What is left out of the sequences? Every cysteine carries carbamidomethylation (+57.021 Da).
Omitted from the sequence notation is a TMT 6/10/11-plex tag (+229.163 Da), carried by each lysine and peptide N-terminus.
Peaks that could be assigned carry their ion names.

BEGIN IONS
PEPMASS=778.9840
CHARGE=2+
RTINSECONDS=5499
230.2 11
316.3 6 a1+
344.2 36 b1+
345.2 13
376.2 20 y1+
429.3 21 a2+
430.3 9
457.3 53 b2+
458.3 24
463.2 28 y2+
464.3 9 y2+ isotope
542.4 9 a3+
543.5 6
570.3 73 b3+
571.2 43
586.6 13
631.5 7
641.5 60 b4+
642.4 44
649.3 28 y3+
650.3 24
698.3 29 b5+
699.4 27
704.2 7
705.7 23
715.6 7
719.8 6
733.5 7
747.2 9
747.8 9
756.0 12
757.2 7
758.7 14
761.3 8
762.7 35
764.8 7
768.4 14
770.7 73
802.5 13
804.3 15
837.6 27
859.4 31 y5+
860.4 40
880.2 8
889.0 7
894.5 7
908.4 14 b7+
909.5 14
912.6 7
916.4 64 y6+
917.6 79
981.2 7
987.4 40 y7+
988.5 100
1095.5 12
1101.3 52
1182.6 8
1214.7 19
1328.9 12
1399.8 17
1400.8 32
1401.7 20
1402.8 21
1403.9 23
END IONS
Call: NLLAGPIWSK, almost certain
Mods: only the fixed ones | Molecular formula: C68[13C]8H123N15[15N]2O17 | Calculated mass: 1555.9492 Da | Bonds covered: 8 of 9 | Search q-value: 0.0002 | From protein: tRNA endonuclease ANKZF1 (Ankzf1, Q80UU1) | Taxon: Mus musculus | Observed mass: 1555.953 Da

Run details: The sample under study is from Mus musculus. Experimental condition: material: liver; strain: Collaborative Cross inbred strains (mixed); mixed: 10 Collaborative Cross mice of both sexes plus pooled reference channel. The protease here was trypsin. These are CID spectra acquired on Orbitrap Fusion Lumos. Low-resolution MS/MS; allow 0.5 m/z on fragment masses.